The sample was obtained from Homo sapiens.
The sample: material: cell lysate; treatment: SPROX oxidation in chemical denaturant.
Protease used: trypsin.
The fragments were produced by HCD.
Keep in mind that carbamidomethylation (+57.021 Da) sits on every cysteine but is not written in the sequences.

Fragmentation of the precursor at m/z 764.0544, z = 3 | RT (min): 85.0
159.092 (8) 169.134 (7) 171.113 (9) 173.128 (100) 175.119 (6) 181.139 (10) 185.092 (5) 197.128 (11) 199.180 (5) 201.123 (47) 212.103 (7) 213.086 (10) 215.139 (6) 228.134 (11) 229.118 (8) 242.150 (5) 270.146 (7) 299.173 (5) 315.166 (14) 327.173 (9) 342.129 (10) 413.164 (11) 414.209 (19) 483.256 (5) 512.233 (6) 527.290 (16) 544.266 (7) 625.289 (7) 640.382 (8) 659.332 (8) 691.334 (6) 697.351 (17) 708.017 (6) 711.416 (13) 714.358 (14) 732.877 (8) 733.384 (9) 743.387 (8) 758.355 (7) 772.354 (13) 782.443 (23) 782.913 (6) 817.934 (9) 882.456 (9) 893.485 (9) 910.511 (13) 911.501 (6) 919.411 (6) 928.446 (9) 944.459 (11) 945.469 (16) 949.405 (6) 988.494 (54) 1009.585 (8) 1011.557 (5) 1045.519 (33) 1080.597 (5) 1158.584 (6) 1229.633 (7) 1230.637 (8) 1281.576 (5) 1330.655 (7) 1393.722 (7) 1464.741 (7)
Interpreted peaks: y7 (733.384), y13 (1230.637), y14 (1393.722), y14²⁺ (697.351), y15 (1464.741), y15²⁺ (732.877), y17²⁺ (817.934), y18²⁺ (882.456), y20²⁺ (988.494), y20³⁺ (659.332), y21²⁺ (1045.519), b2 (201.123), b3 (315.166), a2 (173.128), internal AV (171.113), internal PD-CO (185.092), internal NP (212.103), internal PD (213.086), internal IN (228.134), internal AVA (242.150), internal AVQ (299.173), internal PDE (342.129), internal PDEA (413.164), internal PDEAV (512.233)
Proposed sequence: SINPDEAVAYGAAVQAAVLMGDK (prob. 0.85); else something unlisted (prob. 0.15)
Theoretical neutral mass: 2289.1311 Da
Bond coverage: 8 of 22
Source protein: Heat shock 70 kDa protein 6 (HSPA6, P17066)
Residues whose order the peaks leave open: S1-I2, P4-D5, A7-V8, G11-A16, A17-K23